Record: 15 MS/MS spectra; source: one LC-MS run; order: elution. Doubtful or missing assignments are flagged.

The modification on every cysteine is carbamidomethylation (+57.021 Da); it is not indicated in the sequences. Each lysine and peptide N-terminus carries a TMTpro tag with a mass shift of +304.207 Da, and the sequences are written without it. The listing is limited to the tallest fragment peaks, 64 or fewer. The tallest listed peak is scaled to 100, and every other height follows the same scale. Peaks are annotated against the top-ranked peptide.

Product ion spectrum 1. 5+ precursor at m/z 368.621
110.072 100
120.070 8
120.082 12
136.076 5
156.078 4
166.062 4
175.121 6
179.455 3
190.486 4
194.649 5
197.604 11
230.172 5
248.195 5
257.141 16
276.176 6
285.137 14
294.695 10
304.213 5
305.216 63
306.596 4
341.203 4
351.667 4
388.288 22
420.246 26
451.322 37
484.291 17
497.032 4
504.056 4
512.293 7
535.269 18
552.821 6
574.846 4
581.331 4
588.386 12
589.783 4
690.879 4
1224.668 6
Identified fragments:
y1 +K	451.322
y2 +H	588.386
y2(2+)	294.695
b1 +D	420.246
b2 +D	535.269
b3(2+) +K	484.291
b4(2+) +H	552.821
internal HF-CO	257.141
internal HF	285.137
imm. H	110.072
imm. F	120.082
whole tag	305.216
Peptide: DDKHFHK - fairly high
Bonds covered: 6 of 6 | Protein match: Exportin-4 (Xpo4, Q9ESJ0) | Order taken from the database: none

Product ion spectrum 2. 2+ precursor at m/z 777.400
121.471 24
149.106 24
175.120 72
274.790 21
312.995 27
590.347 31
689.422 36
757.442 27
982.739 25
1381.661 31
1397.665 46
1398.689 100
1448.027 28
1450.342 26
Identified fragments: nothing assigned
Peptide: unassigned

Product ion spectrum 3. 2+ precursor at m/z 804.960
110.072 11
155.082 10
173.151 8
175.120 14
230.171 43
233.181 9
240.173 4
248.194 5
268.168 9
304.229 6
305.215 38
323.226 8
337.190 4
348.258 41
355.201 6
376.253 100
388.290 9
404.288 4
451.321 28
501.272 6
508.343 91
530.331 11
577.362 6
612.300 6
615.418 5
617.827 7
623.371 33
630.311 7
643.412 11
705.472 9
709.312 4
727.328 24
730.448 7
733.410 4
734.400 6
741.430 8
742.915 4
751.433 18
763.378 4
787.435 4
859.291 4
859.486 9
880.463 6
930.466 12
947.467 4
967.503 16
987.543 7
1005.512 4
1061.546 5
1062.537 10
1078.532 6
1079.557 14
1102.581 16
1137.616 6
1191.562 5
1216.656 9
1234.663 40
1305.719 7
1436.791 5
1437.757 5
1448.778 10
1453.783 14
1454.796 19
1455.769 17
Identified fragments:
y1 +K	451.321
y2 +G	508.343
b1 +A	376.253
b3 +PG	530.331
b4 +L	643.412
b5 +S	730.448
b6 +E	859.486
b7 +Q	987.543
y9-NH3	1216.656
a1	348.258
a4	615.418
internal PGL	268.168
internal PGLS	355.201
internal PGLSEQ	612.300
whole tag	305.215
Peptide: APGLSEQNGK - medium

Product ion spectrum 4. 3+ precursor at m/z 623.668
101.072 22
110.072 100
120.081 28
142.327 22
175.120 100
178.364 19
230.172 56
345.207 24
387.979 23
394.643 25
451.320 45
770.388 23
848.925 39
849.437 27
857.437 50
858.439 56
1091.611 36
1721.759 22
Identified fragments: nothing assigned
Peptide: no reliable match

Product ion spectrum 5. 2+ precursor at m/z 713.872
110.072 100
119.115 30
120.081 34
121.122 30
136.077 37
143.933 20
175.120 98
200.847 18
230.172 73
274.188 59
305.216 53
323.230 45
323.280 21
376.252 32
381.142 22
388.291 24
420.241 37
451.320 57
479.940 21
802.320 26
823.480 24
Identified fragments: nothing assigned
Peptide: unknown

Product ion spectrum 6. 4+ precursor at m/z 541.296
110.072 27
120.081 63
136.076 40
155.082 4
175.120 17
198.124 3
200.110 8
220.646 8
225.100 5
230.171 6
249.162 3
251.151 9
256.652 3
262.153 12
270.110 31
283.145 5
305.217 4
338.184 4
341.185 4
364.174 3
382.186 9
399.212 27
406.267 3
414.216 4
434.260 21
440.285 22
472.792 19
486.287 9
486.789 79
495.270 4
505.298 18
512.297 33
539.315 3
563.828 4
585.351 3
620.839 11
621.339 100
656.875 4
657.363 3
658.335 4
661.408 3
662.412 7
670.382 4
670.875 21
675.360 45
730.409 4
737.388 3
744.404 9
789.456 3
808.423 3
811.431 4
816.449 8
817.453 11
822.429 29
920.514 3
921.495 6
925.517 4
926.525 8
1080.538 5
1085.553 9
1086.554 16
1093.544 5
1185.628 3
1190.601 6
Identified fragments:
y1 +R	175.120
y6	675.360
y6(2+)	338.184
y11	1086.554
y13(2+) +AR	657.363
y16(2+) +NST	808.423
b1 +E	434.260
b6	920.514
b12(2+)	744.404
y6-NH3	658.335
b4-H2O	730.409
a1	406.267
whole tag	305.217
Peptide: ELNSTARASGVPEAGSRR - low

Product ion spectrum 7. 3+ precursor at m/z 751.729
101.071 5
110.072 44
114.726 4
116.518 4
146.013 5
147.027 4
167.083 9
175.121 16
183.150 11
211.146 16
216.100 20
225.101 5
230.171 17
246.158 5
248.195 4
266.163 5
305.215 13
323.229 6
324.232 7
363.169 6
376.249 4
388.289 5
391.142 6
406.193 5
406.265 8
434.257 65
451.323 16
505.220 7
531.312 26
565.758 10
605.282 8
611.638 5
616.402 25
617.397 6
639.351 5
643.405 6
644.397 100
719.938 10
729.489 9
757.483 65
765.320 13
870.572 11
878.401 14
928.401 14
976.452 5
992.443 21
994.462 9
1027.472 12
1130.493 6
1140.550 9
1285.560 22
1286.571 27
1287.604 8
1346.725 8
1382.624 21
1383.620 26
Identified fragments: nothing assigned
Peptide: not identified

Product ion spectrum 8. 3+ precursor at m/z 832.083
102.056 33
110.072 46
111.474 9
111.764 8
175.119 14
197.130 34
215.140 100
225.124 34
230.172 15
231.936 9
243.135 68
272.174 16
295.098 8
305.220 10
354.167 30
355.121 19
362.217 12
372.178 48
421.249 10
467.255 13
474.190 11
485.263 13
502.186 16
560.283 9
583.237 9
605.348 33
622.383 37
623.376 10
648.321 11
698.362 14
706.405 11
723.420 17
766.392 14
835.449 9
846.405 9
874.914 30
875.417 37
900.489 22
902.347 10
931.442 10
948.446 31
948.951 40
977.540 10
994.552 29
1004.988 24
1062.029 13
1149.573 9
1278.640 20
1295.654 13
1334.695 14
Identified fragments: nothing assigned
Peptide: none found

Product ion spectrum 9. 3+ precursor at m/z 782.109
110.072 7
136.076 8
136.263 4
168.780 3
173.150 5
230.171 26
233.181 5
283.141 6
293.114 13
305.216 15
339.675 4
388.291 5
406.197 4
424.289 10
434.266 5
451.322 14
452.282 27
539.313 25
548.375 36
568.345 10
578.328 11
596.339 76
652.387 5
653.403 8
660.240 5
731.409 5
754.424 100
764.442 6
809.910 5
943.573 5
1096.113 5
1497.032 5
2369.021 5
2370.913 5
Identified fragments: nothing assigned
Peptide: not identified

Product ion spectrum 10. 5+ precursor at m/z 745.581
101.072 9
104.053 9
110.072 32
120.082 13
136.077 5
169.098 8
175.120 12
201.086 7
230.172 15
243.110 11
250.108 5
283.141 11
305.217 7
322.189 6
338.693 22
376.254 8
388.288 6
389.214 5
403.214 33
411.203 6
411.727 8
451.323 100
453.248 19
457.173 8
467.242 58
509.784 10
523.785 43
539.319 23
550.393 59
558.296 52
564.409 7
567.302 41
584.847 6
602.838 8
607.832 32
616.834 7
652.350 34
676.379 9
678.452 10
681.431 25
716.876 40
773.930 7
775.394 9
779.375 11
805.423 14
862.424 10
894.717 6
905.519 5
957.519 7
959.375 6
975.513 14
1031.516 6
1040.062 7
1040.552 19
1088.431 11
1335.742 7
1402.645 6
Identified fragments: nothing assigned
Peptide: unassigned

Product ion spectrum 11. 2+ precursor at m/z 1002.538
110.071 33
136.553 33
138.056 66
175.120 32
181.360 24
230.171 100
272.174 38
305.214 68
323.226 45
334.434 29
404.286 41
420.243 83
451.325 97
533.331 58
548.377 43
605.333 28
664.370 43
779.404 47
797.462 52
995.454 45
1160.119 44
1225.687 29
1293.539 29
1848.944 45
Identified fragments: nothing assigned
Peptide: no peptide assigned

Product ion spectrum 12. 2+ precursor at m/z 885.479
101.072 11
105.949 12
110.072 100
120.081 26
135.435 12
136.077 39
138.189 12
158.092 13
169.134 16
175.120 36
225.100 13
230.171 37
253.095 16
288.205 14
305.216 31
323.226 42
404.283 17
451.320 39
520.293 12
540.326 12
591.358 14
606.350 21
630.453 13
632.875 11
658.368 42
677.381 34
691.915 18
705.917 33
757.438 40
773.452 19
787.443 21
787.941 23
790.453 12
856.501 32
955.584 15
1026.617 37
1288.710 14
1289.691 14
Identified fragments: nothing assigned
Peptide: not identified

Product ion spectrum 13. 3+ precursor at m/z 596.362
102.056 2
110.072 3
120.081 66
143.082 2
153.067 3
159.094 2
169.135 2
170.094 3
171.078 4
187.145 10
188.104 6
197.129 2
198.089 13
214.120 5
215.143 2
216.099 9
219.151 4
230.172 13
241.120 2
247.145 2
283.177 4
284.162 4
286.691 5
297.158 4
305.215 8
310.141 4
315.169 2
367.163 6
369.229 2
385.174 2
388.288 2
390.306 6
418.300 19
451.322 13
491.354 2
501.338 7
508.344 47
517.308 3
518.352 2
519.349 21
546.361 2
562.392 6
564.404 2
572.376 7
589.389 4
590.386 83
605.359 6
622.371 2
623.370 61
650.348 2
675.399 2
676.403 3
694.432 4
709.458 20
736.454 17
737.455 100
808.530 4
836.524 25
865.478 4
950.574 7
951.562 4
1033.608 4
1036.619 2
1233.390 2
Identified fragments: nothing assigned
Peptide: unknown

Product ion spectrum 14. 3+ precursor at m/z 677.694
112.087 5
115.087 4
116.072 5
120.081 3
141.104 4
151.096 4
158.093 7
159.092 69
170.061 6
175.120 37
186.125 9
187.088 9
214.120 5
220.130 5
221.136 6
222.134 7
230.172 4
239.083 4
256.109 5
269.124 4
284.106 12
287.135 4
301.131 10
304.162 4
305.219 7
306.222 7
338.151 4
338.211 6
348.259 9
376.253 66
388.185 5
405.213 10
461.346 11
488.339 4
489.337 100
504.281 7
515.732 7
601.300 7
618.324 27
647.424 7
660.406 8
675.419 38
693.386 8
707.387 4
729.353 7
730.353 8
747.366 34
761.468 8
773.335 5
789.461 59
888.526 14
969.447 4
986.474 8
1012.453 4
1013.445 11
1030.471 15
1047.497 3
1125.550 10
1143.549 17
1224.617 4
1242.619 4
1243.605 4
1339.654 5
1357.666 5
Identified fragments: nothing assigned
Peptide: no confident match

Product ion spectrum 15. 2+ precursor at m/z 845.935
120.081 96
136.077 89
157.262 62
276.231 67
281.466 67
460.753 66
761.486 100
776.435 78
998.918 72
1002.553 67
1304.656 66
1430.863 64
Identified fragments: nothing assigned
Peptide: no reliable match

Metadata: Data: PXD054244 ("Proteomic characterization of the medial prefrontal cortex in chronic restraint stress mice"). Source species: Mus musculus. Sample details: material: medial prefrontal cortex. The enzyme used for digestion was trypsin. For these measurements the instrument was Orbitrap Fusion Lumos.